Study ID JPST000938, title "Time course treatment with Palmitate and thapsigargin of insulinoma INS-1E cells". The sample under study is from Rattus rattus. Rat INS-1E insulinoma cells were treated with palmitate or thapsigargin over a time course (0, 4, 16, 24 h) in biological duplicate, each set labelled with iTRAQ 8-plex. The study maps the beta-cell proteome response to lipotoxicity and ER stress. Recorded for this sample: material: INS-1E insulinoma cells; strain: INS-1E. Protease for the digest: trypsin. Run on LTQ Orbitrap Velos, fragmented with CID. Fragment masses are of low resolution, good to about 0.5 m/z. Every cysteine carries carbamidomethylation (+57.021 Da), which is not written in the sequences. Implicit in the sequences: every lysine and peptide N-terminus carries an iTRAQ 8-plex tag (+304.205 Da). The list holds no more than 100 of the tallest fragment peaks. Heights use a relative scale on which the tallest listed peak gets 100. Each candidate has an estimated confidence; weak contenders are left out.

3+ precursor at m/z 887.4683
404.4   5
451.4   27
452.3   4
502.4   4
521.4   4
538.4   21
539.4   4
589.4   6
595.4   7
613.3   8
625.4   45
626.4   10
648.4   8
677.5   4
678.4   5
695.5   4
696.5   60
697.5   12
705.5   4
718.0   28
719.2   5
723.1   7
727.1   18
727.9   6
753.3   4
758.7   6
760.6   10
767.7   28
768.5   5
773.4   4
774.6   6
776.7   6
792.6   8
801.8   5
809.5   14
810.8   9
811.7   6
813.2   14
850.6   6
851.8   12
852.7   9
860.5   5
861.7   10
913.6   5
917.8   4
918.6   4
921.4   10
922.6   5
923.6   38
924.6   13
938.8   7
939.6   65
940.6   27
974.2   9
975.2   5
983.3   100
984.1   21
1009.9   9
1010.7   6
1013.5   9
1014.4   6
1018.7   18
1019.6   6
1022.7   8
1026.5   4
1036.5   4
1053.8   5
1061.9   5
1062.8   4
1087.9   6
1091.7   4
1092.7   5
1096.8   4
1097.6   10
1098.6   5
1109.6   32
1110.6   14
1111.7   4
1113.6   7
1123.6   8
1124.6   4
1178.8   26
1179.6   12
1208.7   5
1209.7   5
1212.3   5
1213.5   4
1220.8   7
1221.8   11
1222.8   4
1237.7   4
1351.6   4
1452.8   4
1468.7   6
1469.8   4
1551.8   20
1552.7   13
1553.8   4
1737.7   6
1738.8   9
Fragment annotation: b_1+ at 404.4, y_1+ at 451.4, y_1+ 13C at 452.3, y_2-NH3+ at 521.4, y_2+ at 538.4, y_2+ 13C at 539.4, y_3+ at 625.4, y_3+ 13C at 626.4, b_3+ at 648.4, y_4-H2O+ at 678.4, y_4+ at 696.5, y_4+ 13C at 697.5, b_4+ at 705.5, b_12-H2O++ at 718.0, b_12++ at 727.1, y_13-H2O++ at 760.6, b_13-H2O++ at 767.7, y_5+ at 809.5, y_14++ at 813.2, b_15-H2O++ at 860.5, y_15++ at 861.7, b_6-H2O+ at 921.4, b_6-H2O+ 13C at 922.6, y_6+ at 923.6, y_6+ 13C at 924.6, b_6+ at 939.6, b_6+ 13C at 940.6, b_17-H2O++ at 974.2, b_17++ at 983.3, b_18++ at 1018.7, y_7+ at 1022.7, b_7+ at 1036.5, y_8-H2O+ at 1091.7, y_8-NH3+ at 1092.7, y_8+ at 1109.6, y_8+ 13C at 1110.6, b_8+ at 1123.6, b_8+ 13C at 1124.6, y_9+ at 1208.7, b_10+ at 1237.7, b_11+ at 1351.6, b_12+ at 1452.8, b_13+ at 1551.8, b_13+ 13C at 1552.7
Rank 1: VEDGSFPSGGNTVSVNLASSK
Confidence: high
Modified residues: only the fixed ones
Elemental formula: C100[13C]14H186N30[15N]2O40
Precursor mass error: -3.1 ppm
From protein: ENAH, actin regulator (Enah, A0A8I6GMP8)
Measured neutral mass: 2659.383 Da